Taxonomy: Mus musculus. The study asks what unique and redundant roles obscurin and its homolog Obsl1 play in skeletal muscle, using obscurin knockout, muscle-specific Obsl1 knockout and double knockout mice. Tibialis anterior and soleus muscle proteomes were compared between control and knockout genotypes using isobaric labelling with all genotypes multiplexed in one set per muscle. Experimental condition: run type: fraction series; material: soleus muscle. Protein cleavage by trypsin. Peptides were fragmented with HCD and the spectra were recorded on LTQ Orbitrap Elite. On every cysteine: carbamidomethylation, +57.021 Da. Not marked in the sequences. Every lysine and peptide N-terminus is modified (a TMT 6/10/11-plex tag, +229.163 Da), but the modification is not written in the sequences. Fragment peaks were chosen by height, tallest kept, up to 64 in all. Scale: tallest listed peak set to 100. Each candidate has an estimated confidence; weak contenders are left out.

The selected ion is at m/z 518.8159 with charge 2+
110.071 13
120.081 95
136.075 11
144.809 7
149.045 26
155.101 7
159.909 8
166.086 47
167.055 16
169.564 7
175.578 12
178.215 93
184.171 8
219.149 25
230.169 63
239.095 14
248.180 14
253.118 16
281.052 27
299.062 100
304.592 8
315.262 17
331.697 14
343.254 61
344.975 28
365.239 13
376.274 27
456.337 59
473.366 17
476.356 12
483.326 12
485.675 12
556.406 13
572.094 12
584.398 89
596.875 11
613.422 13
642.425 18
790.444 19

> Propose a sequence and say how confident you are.
LLQISSF
Est. probability: 95%

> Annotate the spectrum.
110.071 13 unknown
120.081 95 immonium F
136.075 11 unknown
144.809 7 unknown
149.045 26 unknown
155.101 7 unknown
159.909 8 unknown
166.086 47 y1
167.055 16 unknown
169.564 7 unknown
175.578 12 unknown
178.215 93 unknown
184.171 8 unknown
219.149 25 unknown
230.169 63 intact tag
239.095 14 unknown
248.180 14 unknown
253.118 16 y2
281.052 27 unknown
299.062 100 unknown
304.592 8 unknown
315.262 17 a1
331.697 14 unknown
343.254 61 b1
344.975 28 unknown
365.239 13 unknown
376.274 27 unknown
456.337 59 b2
473.366 17 unknown
476.356 12 unknown
483.326 12 unknown
485.675 12 unknown
556.406 13 a3
572.094 12 unknown
584.398 89 b3
596.875 11 unknown
613.422 13 unknown
642.425 18 unknown
790.444 19 unknown

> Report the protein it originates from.
Solute carrier organic anion transporter family member 1B2 (Slco1b2, Q9JJL3), residues 341 to 347 (shared; other genes: 2).

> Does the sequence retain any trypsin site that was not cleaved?
No missed sites.

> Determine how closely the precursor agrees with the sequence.
Using the theoretical m/z of 518.8156, one obtains an error of +0.5 ppm.